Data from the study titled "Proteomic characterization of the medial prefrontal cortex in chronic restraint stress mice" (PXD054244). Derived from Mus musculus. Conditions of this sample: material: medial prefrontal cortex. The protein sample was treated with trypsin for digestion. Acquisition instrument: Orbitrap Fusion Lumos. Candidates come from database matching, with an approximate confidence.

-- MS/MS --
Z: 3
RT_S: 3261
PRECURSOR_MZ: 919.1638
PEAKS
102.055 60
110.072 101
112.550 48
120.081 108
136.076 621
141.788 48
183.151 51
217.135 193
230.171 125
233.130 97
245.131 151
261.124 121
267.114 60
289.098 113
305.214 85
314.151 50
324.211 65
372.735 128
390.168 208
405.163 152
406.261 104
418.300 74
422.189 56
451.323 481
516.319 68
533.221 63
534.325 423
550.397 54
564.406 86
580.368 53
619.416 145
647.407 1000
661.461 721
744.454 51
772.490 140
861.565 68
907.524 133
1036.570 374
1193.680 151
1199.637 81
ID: [+304.2071]-TQLPYEYYSLPFC[+57.0215]QPIK[+304.2071]
Assignment confidence: very strong
Alternatives: none
PTMs: a TMTpro tag on the N-terminus, carbamidomethylation on C13 and a TMTpro tag on K17
Molecular formula: C118[13C]14H197N23[15N]4O34S
Mass error: +3.9 ppm
Explained intensity: 86%
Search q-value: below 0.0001
Protein match: Transmembrane 9 superfamily member 4 (Tm9sf4, Q8BH24)
Protein positions: 52-68
Protein's organism: Mus musculus
Stretches of unproven order: Y8-L10, P11-Q14
Annotated peaks: {"451.323": "y1 +K[+304.2071]", "564.406": "y2 +I", "661.461": "y3 +P", "1193.680": "y7", "406.261": "b1 +[+304.2071]-T", "534.325": "b2 +Q", "647.407": "b3 +L", "744.454": "b4 +P", "907.524": "b5 +Y", "1036.570": "b6 +E", "1199.637": "b7 +Y", "772.490": "y4-17", "516.319": "b2-18", "619.416": "a3", "217.135": "internal PF-28", "233.130": "internal PY-28", "245.131": "internal PF", "261.124": "internal PY", "289.098": "internal C[+57.0215]Q", "390.168": "internal PYE", "405.163": "internal PFC[+57.0215]", "533.221": "internal PFC[+57.0215]Q", "102.055": "imm(E)", "120.081": "imm(F)", "136.076": "imm(Y)", "305.214": "tag ion"}